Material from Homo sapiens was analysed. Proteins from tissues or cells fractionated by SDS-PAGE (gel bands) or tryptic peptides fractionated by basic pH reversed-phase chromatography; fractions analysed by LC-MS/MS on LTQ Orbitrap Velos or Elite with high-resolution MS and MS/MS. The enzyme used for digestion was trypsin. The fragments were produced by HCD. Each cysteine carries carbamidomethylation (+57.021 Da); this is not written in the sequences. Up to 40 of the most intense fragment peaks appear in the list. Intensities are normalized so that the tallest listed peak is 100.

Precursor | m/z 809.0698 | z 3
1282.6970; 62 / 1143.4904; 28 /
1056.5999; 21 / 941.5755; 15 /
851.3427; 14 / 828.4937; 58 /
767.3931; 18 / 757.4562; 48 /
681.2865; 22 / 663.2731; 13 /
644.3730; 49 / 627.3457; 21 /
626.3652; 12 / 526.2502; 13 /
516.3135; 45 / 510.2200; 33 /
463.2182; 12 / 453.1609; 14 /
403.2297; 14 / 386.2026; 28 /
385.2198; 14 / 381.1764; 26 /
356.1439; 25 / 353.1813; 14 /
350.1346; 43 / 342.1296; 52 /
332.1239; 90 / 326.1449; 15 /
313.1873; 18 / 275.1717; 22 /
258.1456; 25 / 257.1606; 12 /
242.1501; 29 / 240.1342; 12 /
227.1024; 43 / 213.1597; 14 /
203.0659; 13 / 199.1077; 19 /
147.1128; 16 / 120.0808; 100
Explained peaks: 120.0808 = immonium F, 147.1128 = y1, 199.1077 = internal PE-CO, 203.0659 = b2, 227.1024 = internal PE, 242.1501 = internal LQ, 257.1606 = y2-H2O, 258.1456 = y2-NH3, 275.1717 = y2, 313.1873 = internal ALQ, 332.1239 = b3-H2O, 342.1296 = internal PED, 350.1346 = b3, 356.1439 = internal PEE, 381.1764 = internal PGPE, 385.2198 = y3-H2O, 386.2026 = y3-NH3, 403.2297 = y3, 463.2182 = b4, 510.2200 = internal PGPEE, 516.3135 = y4, 526.2502 = internal PEDLA, 627.3457 = y5-NH3, 644.3730 = y5, 757.4562 = y6, 828.4937 = y7, 941.5755 = y8, 1056.5999 = y9, 1143.4904 = b12, 1282.6970 = y11
Call: DSFLGGGPGPEEPEDLALQLQQK (confident, 99%)
Formula: C106H165N27O38 | Mass error: +2.8 ppm | Matched intensity: 87% | Bonds covered: 13 of 22 | Protein: BICD family-like cargo adapter 2 (BICDL2, A1A5D9) | Species: Homo sapiens | Order not fixed by the main ion series: D1-S2, G5-E12, P13-E14